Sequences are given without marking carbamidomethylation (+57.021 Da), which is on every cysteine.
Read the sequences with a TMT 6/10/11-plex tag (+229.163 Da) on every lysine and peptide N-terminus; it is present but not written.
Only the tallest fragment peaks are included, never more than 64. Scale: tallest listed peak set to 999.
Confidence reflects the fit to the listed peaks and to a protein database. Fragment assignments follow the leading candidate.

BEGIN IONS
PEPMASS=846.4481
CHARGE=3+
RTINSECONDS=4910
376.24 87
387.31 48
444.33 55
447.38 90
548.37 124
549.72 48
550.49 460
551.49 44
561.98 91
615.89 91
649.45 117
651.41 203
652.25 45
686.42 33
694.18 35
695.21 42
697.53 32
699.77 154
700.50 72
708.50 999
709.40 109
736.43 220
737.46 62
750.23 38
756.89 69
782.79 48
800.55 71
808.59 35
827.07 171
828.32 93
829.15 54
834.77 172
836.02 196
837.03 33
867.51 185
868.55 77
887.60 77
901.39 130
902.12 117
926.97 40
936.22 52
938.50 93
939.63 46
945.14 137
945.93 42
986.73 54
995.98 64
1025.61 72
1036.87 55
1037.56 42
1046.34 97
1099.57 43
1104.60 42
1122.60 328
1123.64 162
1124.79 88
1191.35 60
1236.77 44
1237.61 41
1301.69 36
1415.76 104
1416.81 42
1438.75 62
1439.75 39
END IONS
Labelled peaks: y_1 = 376.24, y_2 = 447.38, y_3 = 548.37, y_4 = 649.45, y_5 = 736.43, y_6 = 867.51, y_7 = 938.50, y_8 = 1025.61, y_9 = 1122.60, y_9 2+ = 561.98, y_10 = 1236.77, y_12 = 1438.75, b_3 2+ = 387.31, b_4 = 887.60, b_4 2+ = 444.33, b_6 = 1099.57, b_6 2+ = 550.49, b_7 2+ = 615.89, b_8 = 1301.69, b_8 2+ = 651.41, b_9 = 1415.76, b_9 2+ = 708.50, b_10 2+ = 756.89, b_11 2+ = 800.55, b_12 2+ = 836.02, b_13 2+ = 901.39, b_14 2+ = 945.14, b_16 2+ = 1046.34, y_9-H2O = 1104.60, b_12-H2O 2+ = 827.07, y_5 isotope = 737.46, y_6 isotope = 868.55, y_7 isotope = 939.63, y_9 isotope = 1123.64, y_10 isotope = 1237.61, b_9 isotope = 1416.81, y_12 isotope = 1439.75
Leading candidate: GKENPDMANPSAMSTTAK - very strong
Monoisotopic mass: 2536.3234 Da
Error: -0.4 ppm
Explained intensity: 75%
Bond coverage: 14 of 17
Protein's organism: Homo sapiens
Measured neutral mass: 2536.322 Da

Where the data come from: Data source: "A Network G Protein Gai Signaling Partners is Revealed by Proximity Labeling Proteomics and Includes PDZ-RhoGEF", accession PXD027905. Species: Homo sapiens. Digested with trypsin. Instrument: Orbitrap Fusion, CID. The fragment scans are low resolution (about ±0.5 m/z).